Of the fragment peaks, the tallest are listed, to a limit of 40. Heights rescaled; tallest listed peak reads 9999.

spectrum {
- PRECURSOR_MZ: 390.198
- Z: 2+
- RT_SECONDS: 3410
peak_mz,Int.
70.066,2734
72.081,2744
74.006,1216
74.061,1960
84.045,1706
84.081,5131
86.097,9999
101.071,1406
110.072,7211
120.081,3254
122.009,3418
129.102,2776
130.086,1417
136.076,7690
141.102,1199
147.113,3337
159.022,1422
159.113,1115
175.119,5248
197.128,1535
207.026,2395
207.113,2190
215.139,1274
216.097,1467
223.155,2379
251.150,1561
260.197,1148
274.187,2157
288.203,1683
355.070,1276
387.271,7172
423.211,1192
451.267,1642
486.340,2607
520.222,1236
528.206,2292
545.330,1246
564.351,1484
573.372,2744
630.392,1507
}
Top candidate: C[+45.9877]GSVLVR
ID confidence: very strong, 99%
Formula: C31H58N10O9S2; Explained intensity: 37%; Cleavages seen: 6 of 6; Order taken from the database: none
Assignments:
* 72.081 = imm V
* 86.097 = imm L/I
* 122.009 = a1
* 175.119 = y1
* 207.026 = b2
* 274.187 = y2
* 387.271 = y3
* 486.340 = y4
* 573.372 = y5
* 630.392 = y6

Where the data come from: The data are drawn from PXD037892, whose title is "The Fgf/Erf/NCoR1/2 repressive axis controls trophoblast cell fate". Sample organism: Mus musculus. Experimental condition: strain: TSGFP trophoblast stem cell line; material: trophoblast stem cells; genotype: Tbl1x-3xFlag overexpression; treatment: PD0325901; dose: 3 µM; extract: anti-FLAG co-immunoprecipitation of nuclear extract, on-bead digest; method: Q Exactive HF. The proteins underwent trypsin digestion. Fragmentation mode: HCD.